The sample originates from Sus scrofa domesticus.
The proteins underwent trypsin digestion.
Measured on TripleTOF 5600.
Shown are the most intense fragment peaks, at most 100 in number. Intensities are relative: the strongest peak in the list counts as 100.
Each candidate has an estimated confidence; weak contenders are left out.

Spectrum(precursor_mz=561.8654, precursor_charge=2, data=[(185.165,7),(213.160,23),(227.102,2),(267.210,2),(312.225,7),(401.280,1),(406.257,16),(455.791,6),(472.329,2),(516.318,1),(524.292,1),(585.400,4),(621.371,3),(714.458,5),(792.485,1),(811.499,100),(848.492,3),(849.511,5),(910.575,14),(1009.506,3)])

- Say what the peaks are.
  811.50 → y7
213.16 → b2
406.26 → y7^2
910.58 → y8
185.17 → a2
312.23 → b3
455.79 → y8^2
714.46 → y6
585.40 → y5
472.33 → y4
227.10 → internal PE
401.28 → y3

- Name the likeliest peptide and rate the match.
  VLVPELALLR
Confidence: 99%

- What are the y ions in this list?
  y3, y4, y5, y6, y7 and y8.

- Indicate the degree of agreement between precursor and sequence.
  The calculated m/z equals 561.8659; accordingly, the error equals -0.9 ppm.

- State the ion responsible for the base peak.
  The signal at m/z 811.499 corresponds to y7, namely the last 7 residues (PELALLR), charge 1+.

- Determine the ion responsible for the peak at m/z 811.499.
  The peak at m/z 811.499 belongs to y7, i.e. the last 7 residues (PELALLR), charge 1+.